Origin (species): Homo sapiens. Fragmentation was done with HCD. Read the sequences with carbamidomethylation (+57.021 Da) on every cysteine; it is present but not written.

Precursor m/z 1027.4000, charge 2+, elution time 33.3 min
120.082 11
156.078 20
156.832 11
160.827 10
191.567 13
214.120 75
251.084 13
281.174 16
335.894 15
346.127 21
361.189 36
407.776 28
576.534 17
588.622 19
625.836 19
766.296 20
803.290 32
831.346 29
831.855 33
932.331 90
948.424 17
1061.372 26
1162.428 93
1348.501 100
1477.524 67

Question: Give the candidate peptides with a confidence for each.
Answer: VNFSEEGETEEDDQDSSH (prob. 99%)

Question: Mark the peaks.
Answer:
y12 1348.50
y10 1162.43
y8 932.33
b2 214.12
y13 1477.52
b3 361.19
y7 803.29
y9 1061.37
int SEE 346.13
y1 156.08
Imm-F 120.08

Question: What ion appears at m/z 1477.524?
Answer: Peak at m/z 1477.524, assigned y13: the last 13 residues (EGETEEDDQDSSH), charge 1+.